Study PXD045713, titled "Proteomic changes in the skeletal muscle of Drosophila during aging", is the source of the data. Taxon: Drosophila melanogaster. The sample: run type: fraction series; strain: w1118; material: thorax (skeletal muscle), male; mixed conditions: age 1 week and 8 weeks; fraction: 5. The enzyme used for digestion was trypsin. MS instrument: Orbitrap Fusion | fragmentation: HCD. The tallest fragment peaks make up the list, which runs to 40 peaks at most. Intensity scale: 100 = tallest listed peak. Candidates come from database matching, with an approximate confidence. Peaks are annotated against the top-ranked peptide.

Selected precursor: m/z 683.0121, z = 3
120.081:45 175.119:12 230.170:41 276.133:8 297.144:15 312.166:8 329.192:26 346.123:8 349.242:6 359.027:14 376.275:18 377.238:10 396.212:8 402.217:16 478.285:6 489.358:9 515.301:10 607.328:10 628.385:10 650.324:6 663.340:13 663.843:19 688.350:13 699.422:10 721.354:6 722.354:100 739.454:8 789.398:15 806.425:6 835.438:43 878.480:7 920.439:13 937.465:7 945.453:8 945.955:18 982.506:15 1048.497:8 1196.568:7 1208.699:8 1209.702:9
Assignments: 175.119: y1 +R | 329.192: y3 +PG | 806.425: y7 | 937.465: y8 +M | 663.340: y11^2 +IFQ | 377.238: b1 +[TMT6plex]-F | 478.285: b2 +T | 607.328: b3 +E | 722.354: b4 +D | 835.438: b5 +I | 982.506: b6 +F | 312.166: y3-NH3 | 688.350: y6-NH3 | 789.398: y7-NH3 | 920.439: y8-NH3 | 1048.497: y9-NH3 | 349.242: a1 | 276.133: internal FQ | 346.123: internal TED | 120.081: immonium F | 230.170: cleaved tag | 663.843: y11^2 iso1
Candidate: [TMT6plex]-FTEDIFQMTGYRPGR - firm
Precursor mass error: -2.5 ppm | Matched intensity: 70% | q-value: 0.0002 | Measured neutral mass: 2046.014 Da